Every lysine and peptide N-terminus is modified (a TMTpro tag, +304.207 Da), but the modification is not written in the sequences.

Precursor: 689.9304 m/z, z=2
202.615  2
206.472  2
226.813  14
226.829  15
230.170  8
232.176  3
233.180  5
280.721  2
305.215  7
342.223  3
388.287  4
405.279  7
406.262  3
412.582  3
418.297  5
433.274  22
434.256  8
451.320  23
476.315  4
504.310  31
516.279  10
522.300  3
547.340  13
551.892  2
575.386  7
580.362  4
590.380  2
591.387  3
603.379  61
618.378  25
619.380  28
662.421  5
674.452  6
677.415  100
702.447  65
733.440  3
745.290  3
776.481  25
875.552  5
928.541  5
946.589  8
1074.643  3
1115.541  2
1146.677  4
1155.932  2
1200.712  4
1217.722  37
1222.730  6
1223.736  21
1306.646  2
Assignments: y1 451.32 | y2 580.36 | y3 677.42 | y4 776.48 | y5 875.55 | y6 946.59 | b1 433.27 | b2 504.31 | b3 603.38 | b4 702.45 | b6 928.54 | a1 405.28 | a2 476.32 | a3 575.39 | a4 674.45 | tag ion 305.22
Best hit: QAVVPEK
Probability correct: 0.99
Mods: only the fixed ones
Intensity explained: 60%
Backbone bonds with an ion: 6 of 6
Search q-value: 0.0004
Species: Bdellovibrio bacteriovorus

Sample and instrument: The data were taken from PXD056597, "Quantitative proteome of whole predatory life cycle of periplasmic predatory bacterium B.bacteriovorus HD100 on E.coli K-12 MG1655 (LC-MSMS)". The material is from Bdellovibrio bacteriovorus HD100. The sample: strain: HD100 and K-12 MG1655; material: cell pellet; genotype: wild type; medium: Ca/HEPES buffer. Proteins were subjected to digestion with trypsin. Instrument of acquisition: Orbitrap Fusion Lumos.